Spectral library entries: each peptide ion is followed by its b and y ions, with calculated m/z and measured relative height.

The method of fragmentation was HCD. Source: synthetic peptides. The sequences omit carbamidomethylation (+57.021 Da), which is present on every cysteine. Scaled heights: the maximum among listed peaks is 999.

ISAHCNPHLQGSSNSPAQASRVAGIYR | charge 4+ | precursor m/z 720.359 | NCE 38
175.119 = 629 y1
201.123 = 160 b2
338.182 = 110 y2
390.677 = 10 b7++
409.219 = 120 b4
451.266 = 20 y3
459.206 = 240 b8++
461.267 = 20 y8++
496.785 = 60 y9++
508.288 = 100 y4
515.748 = 50 b9++
560.815 = 50 y10++
569.250 = 80 b5
579.325 = 180 y5
579.777 = 30 b10++
596.333 = 80 y11++
608.288 = 20 b11++
644.860 = 450 y12++
678.393 = 140 y6
683.293 = 260 b6
688.376 = 260 y13++
700.363 = 90 y20+++
732.714 = 100 y21+++
745.397 = 170 y14++
752.341 = 30 b14++
780.346 = 130 b7
788.913 = 230 y15++
795.858 = 20 b15++
824.072 = 70 y23+++
832.429 = 230 y16++
860.940 = 999 y17++
869.758 = 50 y24+++
893.437 = 10 y25+++
924.969 = 829 y18++
981.511 = 549 y19++
992.564 = 10 y9
1030.489 = 20 b9
1050.041 = 90 y20++
1098.567 = 200 y21++
1155.589 = 50 y22++
1215.569 = 20 b11
1235.604 = 30 y23++
1288.712 = 20 y12

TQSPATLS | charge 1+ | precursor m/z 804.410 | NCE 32
230.114 = 410 b2
317.146 = 350 b3
320.182 = 140 y3
414.198 = 40 b4
485.235 = 100 b5
488.271 = 999 y5
575.304 = 350 y6
586.283 = 130 b6
699.367 = 150 b7

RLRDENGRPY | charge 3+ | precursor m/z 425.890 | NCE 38
182.081 = 50 y1
213.650 = 190 b3++
270.192 = 250 b2
271.164 = 699 b4++
279.134 = 999 y2
335.685 = 170 b5++
392.707 = 130 b6++
421.217 = 470 b7++
426.294 = 20 b3
435.235 = 50 y3
492.257 = 659 y4
503.739 = 50 y8++
541.320 = 50 b4
560.281 = 280 y9++
606.299 = 280 y5
670.363 = 20 b5
735.342 = 150 y6
841.427 = 60 b7
850.369 = 80 y7

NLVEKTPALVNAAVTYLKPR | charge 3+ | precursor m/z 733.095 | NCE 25
228.134 = 749 b2
272.172 = 250 y2
327.203 = 500 b3
513.351 = 250 y4
566.827 = 500 y10++
590.340 = 500 b11++
625.859 = 749 b12++
661.377 = 250 b13++
685.388 = 250 b6
756.948 = 500 y14++
777.462 = 999 y6
807.472 = 500 y15++
871.520 = 500 y16++
876.530 = 500 y7
936.041 = 749 y17++
947.567 = 250 y8
966.562 = 250 b9
985.575 = 500 y18++
1132.647 = 250 y10